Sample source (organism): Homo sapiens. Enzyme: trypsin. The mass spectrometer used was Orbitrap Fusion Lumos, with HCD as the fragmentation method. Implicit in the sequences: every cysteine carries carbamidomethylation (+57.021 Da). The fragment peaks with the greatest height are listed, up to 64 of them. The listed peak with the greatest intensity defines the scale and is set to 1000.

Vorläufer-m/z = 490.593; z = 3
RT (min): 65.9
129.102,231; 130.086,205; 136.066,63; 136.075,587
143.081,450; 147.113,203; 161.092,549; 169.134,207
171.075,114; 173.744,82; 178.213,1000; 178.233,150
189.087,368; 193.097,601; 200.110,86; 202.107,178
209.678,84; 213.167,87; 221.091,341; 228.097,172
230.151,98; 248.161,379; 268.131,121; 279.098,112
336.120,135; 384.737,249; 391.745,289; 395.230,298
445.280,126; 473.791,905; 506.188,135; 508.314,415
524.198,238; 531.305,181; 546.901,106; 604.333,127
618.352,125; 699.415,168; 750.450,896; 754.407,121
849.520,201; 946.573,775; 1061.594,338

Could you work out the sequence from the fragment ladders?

The 3+ precursor at m/z 490.593 corresponds to a neutral mass of 1468.757 Da.

y fragments, read from the C-terminus, starting with one water and one proton (19.018):
y1 147.113: +128.095 = K
y2 248.161: +101.048 = T
y3 395.230: +147.069 = F
y4 508.314: +113.084 = L/I
y? 750.450: +242.136 = a gap, perhaps E + L/I, or K + N
y? 849.520: +99.070 = V
y? 946.573: +97.053 = P
y? 1061.594: +115.021 = D
MH+ minus the last y ion: 408.17 = residues not identified by this step

b-ion ladder, read starting at the N-terminus, from a single proton (1.007):
b2 189.087: +188.080 = a gap, perhaps G + M, or S + T
b? 524.198: +335.111 = residues not identified by this step

From b 189.087, y 1061.594 and the neutral mass: 220.09 = a gap, perhaps G + Y

That gives (188.080 Da)(220.09 Da)DPV(242.136 Da)LFTK; these steps do not settle the rest. Any L could be I.

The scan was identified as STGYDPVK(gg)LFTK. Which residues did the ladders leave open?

The gap of 188.080 is ST, calculated 188.080.
The gap of 220.09 is GY, calculated 220.085.
The gap of 242.136 is K(gg), calculated 242.138.
Total: 1468.756 Da calculated, 1468.757 Da from the precursor.

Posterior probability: 0.99
Annotation: 473.791: y(7)^2, 750.450: y(5), 946.573: y(7), 193.097: internal GY-CO, 136.075: immonium Y, 161.092: a(2), 508.314: y(4), 248.161: y(2), 189.087: b(2), 221.091: internal GY, 1061.594: y(8), 395.230: y(3), 524.198: b(5), 129.102: y(1)-H2O, 130.086: y(1)-NH3, 147.113: y(1), 849.520: y(6), 531.305: y(8)^2, 228.097: b(3)-H2O, 699.415: internal PVK(gg)LF, 506.188: b(5)-H2O, 336.120: internal GYD, 171.075: b(2)-H2O, 279.098: internal YD, 230.151: y(2)-H2O